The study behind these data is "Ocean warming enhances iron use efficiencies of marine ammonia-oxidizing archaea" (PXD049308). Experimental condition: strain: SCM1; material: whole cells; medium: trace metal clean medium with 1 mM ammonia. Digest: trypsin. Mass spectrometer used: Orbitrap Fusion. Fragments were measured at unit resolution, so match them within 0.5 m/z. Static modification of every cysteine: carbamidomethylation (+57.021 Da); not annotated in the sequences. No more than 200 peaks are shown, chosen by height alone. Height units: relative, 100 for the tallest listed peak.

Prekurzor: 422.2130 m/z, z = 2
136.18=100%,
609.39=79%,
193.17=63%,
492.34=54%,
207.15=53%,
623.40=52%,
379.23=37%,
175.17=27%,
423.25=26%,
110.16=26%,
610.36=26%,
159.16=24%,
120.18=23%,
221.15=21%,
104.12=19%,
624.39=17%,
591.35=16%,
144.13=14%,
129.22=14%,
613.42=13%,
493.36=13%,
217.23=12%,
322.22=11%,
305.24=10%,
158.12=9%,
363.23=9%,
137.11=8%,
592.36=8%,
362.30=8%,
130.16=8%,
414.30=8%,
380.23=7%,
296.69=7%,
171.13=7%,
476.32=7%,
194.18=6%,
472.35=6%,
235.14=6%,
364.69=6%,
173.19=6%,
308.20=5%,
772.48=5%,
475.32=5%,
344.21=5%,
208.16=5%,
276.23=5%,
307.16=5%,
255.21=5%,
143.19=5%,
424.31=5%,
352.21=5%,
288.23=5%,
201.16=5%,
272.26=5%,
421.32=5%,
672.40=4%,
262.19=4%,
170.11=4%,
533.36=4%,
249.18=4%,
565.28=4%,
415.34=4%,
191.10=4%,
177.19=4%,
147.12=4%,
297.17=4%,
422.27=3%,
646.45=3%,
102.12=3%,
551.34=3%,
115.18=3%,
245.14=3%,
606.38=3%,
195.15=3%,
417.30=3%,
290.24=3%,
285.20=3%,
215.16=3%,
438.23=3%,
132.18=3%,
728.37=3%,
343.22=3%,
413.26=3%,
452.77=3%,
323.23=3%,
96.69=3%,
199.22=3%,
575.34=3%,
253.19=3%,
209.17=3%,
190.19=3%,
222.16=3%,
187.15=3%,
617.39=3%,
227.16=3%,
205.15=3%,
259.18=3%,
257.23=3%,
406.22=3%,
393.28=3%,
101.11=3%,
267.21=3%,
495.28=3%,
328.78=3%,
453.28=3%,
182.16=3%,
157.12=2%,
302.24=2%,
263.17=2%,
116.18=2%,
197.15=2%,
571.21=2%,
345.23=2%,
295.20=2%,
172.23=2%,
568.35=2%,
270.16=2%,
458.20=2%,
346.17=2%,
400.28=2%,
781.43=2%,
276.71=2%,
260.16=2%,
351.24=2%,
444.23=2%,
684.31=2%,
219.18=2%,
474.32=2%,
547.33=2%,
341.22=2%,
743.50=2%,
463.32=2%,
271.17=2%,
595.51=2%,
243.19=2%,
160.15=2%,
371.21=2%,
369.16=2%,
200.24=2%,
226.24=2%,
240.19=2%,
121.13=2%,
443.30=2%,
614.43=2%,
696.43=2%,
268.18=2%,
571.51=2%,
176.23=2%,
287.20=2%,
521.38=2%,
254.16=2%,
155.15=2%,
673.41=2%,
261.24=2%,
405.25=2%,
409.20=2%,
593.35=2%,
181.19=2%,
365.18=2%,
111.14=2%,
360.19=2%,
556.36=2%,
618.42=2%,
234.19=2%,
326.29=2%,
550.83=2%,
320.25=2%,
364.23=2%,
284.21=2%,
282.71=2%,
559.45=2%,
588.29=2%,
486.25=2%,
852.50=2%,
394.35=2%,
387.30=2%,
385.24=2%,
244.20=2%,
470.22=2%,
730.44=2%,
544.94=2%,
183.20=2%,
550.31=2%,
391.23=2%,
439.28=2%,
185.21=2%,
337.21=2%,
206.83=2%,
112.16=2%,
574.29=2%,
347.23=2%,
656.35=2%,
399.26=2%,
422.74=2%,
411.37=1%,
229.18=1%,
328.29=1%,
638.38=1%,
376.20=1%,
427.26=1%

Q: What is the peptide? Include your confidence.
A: GYMLGFR (0.99)

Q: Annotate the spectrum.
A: 104.12 (Imm-M), 120.18 (Imm-F), 136.18 (Imm-Y), 158.12 (y1-NH3), 175.17 (y1), 193.17 (a2), 221.15 (b2), 305.24 (y2-NH3), 322.22 (y2), 352.21 (b3), 379.23 (y3), 380.23 (y3 iso1), 492.34 (y4), 493.36 (y4 iso1), 623.40 (y5), 624.39 (y5 iso1)

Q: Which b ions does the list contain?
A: b2 and b3.